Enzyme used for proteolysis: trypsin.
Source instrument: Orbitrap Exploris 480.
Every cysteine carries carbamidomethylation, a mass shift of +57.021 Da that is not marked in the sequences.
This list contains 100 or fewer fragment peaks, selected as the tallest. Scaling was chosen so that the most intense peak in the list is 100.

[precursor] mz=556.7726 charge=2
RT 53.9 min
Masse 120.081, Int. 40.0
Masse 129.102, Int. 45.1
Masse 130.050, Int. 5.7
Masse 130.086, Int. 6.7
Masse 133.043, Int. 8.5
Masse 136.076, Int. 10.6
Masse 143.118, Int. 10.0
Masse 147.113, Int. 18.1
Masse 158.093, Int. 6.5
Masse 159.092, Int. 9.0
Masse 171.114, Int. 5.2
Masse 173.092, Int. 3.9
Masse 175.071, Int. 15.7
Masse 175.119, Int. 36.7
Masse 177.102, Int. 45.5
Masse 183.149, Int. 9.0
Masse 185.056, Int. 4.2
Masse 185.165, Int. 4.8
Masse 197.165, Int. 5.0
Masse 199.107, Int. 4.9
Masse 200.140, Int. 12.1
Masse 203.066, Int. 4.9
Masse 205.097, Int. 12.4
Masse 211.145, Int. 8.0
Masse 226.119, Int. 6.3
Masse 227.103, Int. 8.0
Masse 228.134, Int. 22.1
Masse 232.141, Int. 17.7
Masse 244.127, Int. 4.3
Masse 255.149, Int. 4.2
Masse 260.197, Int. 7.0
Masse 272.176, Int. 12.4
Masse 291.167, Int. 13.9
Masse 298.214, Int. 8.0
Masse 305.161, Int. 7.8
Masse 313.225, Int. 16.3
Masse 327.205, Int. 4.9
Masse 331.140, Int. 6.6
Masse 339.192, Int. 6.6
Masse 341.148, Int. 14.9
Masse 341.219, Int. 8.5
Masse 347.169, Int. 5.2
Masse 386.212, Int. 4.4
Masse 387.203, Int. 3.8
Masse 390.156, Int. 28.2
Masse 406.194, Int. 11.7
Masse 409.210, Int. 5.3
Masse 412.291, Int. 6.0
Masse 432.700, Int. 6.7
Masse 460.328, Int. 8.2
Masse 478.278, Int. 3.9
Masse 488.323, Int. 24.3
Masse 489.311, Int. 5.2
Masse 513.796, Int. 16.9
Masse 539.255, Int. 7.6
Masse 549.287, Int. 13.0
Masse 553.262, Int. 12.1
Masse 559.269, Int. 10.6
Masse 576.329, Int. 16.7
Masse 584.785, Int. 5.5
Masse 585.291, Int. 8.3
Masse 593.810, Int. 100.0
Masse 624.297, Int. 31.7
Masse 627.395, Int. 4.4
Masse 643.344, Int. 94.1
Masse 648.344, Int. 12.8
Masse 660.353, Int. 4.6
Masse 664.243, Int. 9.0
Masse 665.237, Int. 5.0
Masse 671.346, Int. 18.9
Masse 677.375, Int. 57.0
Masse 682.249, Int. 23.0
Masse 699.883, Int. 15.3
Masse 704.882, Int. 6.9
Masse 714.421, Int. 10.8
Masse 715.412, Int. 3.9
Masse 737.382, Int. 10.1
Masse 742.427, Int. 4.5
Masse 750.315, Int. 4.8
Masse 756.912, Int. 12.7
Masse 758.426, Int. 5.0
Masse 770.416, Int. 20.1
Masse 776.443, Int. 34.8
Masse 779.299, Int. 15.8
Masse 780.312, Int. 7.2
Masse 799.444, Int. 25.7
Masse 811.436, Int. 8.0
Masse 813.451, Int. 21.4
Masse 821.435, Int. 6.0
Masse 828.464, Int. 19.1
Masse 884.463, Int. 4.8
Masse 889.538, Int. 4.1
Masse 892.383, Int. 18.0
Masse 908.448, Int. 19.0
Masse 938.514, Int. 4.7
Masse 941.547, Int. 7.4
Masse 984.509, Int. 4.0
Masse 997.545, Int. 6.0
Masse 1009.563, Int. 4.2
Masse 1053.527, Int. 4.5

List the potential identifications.
GFGNIAFDSGK
How sure: 0.99
Other possibilities: n/a

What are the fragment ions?
a2+ at 177.102 | y1-H2O+ at 129.102 | F immonium at 120.081 | y6+ at 624.297 | y9+ at 908.448 | y1+ at 147.113 | b9-NH3+ at 892.383 | y3+ at 291.167 | b2+ at 205.097 | y5+ at 553.262 | y4+ at 406.194 | y7+ at 737.382 | y1-NH3+ at 130.086
Probable co-eluting peptide: LGGIVLPNDGR, 2+, precursor 555.82. Ions: b2+ at 171.114 | y1+ at 175.119 | b3+ at 228.134 | y2+ at 232.141 | b4+ at 341.219 | y3+ at 347.169 | y6+ at 671.346 | y7+ at 770.416 | y10+ at 997.545